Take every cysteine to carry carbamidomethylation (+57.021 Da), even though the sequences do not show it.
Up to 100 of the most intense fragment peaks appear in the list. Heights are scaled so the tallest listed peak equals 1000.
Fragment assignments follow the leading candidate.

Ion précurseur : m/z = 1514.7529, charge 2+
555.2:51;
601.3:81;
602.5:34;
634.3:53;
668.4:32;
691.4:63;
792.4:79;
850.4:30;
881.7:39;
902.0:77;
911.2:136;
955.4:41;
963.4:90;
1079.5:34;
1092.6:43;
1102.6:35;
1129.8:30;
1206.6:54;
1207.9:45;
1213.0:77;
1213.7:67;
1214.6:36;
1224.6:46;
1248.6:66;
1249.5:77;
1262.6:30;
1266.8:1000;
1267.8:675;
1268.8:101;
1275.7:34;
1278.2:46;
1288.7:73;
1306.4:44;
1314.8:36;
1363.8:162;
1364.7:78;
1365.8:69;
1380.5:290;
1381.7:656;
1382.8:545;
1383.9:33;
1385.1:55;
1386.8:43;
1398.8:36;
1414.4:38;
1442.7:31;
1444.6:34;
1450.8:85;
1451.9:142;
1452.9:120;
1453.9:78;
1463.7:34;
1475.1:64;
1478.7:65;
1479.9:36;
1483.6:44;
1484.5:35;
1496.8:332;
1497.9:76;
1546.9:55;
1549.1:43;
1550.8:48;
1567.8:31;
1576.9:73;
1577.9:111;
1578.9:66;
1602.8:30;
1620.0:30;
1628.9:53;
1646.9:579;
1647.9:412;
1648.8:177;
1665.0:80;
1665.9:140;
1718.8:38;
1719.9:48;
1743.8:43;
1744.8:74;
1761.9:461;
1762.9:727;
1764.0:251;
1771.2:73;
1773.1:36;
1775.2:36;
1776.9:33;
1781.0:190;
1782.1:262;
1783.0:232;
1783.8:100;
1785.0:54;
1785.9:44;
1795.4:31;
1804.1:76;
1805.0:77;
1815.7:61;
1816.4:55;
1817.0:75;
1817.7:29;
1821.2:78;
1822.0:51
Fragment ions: 1646.9 b16 | 1761.9 b17 | 1647.9 b16 M+1 | 1363.8 b13 | 1665.9 y15 | 601.3 y5 | 1804.1 y16-H2O | 1744.8 b17-NH3 | 1628.9 b16-H2O | 1550.8 y14-H2O | 602.5 y5 M+1 | 668.4 b7-H2O | 1442.7 b14-H2O
Candidates, best first:
1. TVSGEVIASTFDRPADDHTQ[Deamidated]VAELAIER (confidence 20%)
2. TVSGEVIASTFDRPADDHTQVAELAIER as its M+1 isotope (confidence 15%)
Precursor neutral mass: 3027.491 Da

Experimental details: Sample species: Cutibacterium granulosum DSM 20700. Protease for the digest: trypsin. Spectra were acquired by CID fragmentation; the instrument was Orbitrap Fusion Lumos. Fragment m/z values are accurate only to about 0.5.